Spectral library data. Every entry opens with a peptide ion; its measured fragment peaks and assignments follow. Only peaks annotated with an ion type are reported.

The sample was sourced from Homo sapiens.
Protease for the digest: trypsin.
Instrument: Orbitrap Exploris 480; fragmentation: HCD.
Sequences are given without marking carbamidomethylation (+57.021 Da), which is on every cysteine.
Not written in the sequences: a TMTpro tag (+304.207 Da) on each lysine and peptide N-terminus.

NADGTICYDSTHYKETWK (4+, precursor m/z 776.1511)
m/z 110.071 (786) "imm H"
m/z 136.076 (424) "imm Y"
m/z 305.214 (343) "intact tag"
m/z 419.258 (284) "b1"
m/z 439.128 (179) "CYD internal"
m/z 451.320 (662) "y1"
m/z 490.295 (228) "b2"
m/z 533.976 (58) "y7+++"
m/z 605.321 (491) "b3"
m/z 637.399 (321) "y2"
m/z 650.400 (208) "y5++"
m/z 662.344 (398) "b4"
m/z 731.932 (311) "y6++"
m/z 735.396 (199) "a5"
m/z 738.447 (244) "y3"
m/z 745.380 (395) "b5-H2O"
m/z 763.391 (999) "b5"
m/z 800.461 (224) "y7++"
m/z 848.479 (79) "a6"
m/z 849.480 (82) "y4-H2O"
m/z 858.465 (115) "b6-H2O"
m/z 867.490 (204) "y4"
m/z 876.474 (500) "b6"
m/z 894.501 (78) "y9++"
m/z 952.014 (101) "y10++"
m/z 1033.549 (93) "y11++"
m/z 1036.505 (168) "b7"
m/z 1113.563 (105) "y12++"
m/z 1314.596 (140) "b9"
m/z 1484.666 (57) "b11-H2O"
m/z 1502.672 (56) "b11"
Conf.: 0.99

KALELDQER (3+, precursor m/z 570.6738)
m/z 112.087 (106) "imm R-NH3"
m/z 158.092 (205) "y1-NH3"
m/z 175.119 (999) "y1"
m/z 305.214 (253) "intact tag"
m/z 414.209 (69) "y3-H2O"
m/z 432.220 (909) "y3"
m/z 525.844 (183) "b4++"
m/z 547.247 (71) "y4"
m/z 639.899 (137) "b6++"
m/z 660.331 (217) "y5"
m/z 789.374 (85) "y6"
m/z 902.458 (96) "y7"
m/z 973.495 (184) "y8"
Conf.: 0.99

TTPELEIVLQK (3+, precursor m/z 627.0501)
m/z 185.165 (116) "IV-CO internal"
m/z 213.160 (58) "IV internal"
m/z 215.139 (79) "EL-CO internal"
m/z 227.103 (122) "PE internal"
m/z 243.134 (189) "EL internal"
m/z 281.679 (60) "y2-NH3++"
m/z 305.214 (163) "intact tag"
m/z 406.262 (135) "b1"
m/z 451.320 (654) "y1"
m/z 469.230 (57) "PELE internal"
m/z 489.299 (95) "b2-H2O"
m/z 507.310 (472) "b2"
m/z 561.369 (74) "y2-H2O"
m/z 562.350 (182) "y2-NH3"
m/z 579.378 (406) "y2"
m/z 692.463 (287) "y3"
m/z 705.411 (54) "a4"
m/z 733.405 (999) "b4"
m/z 791.531 (102) "y4"
m/z 846.489 (259) "b5"
m/z 947.537 (56) "a6"
m/z 975.532 (623) "b6"
m/z 1088.615 (45) "b7"
Conf.: 0.99

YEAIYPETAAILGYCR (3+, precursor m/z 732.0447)
m/z 136.076 (999) "imm Y"
m/z 175.119 (216) "y1"
m/z 305.215 (405) "intact tag"
m/z 310.140 (201) "PET-H2O internal"
m/z 318.124 (72) "y2-NH3"
m/z 328.151 (71) "PET internal"
m/z 468.279 (89) "b1"
m/z 555.235 (219) "y4"
m/z 597.319 (187) "b2"
m/z 668.319 (103) "y5"
m/z 668.359 (500) "b3"
m/z 781.449 (318) "b4"
m/z 852.441 (124) "y7"
m/z 923.477 (78) "y8"
m/z 944.505 (337) "b5"
m/z 1024.527 (140) "y9"
m/z 1250.621 (123) "y11"
Conf.: 0.99